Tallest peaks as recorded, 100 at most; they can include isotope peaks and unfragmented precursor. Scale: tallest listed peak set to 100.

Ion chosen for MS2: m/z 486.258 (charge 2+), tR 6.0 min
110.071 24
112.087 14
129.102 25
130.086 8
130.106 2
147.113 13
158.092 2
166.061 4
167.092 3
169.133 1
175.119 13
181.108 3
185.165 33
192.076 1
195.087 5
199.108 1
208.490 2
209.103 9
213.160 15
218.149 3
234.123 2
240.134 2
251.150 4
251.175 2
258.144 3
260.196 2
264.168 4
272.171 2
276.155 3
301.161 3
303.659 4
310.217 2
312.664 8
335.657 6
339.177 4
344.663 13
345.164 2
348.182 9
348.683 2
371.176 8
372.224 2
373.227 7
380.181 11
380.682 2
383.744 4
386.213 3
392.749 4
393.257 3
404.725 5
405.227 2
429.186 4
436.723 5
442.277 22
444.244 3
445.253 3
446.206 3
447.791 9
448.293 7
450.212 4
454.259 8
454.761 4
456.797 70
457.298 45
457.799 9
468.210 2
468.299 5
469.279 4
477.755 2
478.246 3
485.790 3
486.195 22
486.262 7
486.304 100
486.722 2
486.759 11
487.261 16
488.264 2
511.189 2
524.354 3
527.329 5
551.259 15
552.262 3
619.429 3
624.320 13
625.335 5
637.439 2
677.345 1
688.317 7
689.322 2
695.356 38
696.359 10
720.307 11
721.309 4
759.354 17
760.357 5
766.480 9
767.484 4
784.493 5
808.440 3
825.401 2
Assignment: VIAHTQM(+15.99)R (confidence 0.99)
Chemical formula: C40H70N14O12S | Theoretical neutral mass: 970.5018 Da | Intensity explained: 38% | Backbone bonds with an ion: 6 of 7 | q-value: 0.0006 | Source protein: Large ribosomal subunit protein uL3 (RPL3, P39023) | Residues: 162-169 | Organism: Homo sapiens | Neutral mass: 970.501 Da | Stretches of unproven order: Q6-M7
Explained peaks: 110.071 -> immonium H; 112.087 -> immonium R-NH3; 158.092 -> y1-NH3; 175.119 -> y1; 185.165 -> a2; 213.160 -> b2; 312.664 -> y5-CH4SO++; 335.657 -> y5-H2O++; 344.663 -> y5++; 345.164 -> y5++ iso1; 348.182 -> y6-CH4SO++; 348.683 -> y6-CH4SO++ iso1; 371.176 -> y6-H2O++; 380.181 -> y6++; 380.682 -> y6++ iso1; 386.213 -> y3-CH4SO; 404.725 -> y7-CH4SO++; 405.227 -> y7-CH4SO++ iso1; 436.723 -> y7++; 450.212 -> y3; 454.259 -> prec-CH4SO++; 454.761 -> prec-CH4SO++ iso1; 487.261 -> y4-CH4SO; 488.264 -> y4-CH4SO iso1; 551.259 -> y4; 552.262 -> y4 iso1; 624.320 -> y5-CH4SO; 688.317 -> y5; 689.322 -> y5 iso1; 695.356 -> y6-CH4SO; 696.359 -> y6-CH4SO iso1; 759.354 -> y6; 760.357 -> y6 iso1; 808.440 -> y7-CH4SO

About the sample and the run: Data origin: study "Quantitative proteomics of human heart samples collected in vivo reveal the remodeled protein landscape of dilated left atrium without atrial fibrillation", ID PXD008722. The sample analysed here came from Homo sapiens. The sample: material: right atrium biopsy; clinical group: mitral valve regurgitation; fraction: 11. Enzyme used for proteolysis: trypsin. Data were collected with HCD fragmentation on Q Exactive.